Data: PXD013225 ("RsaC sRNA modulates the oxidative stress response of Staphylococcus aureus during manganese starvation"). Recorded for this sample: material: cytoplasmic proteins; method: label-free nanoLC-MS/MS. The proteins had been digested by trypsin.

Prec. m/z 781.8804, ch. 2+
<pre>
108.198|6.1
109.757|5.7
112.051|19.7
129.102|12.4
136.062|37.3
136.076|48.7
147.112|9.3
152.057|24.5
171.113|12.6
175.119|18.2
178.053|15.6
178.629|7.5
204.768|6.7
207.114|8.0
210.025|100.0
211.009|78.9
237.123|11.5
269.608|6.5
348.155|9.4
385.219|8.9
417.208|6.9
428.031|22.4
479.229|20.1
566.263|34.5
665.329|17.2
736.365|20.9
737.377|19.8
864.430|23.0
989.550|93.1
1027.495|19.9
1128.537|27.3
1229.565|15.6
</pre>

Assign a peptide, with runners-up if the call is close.
VAYTTYQAVSGSGMK (very high)

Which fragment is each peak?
{"129.102": "y_1-H2O", "136.076": "imm Y", "147.112": "y_1", "171.113": "b_2", "417.208": "b_4-H2O", "479.229": "y_5", "566.263": "y_6", "665.329": "y_7", "736.365": "y_8", "864.430": "y_9", "1027.495": "y_10", "1128.537": "y_11", "1229.565": "y_12"}

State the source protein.
Aspartate-semialdehyde dehydrogenase (asd, A0A898CQY6), residues 147 to 161 (shared; other genes: 1).

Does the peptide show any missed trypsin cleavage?
There are none.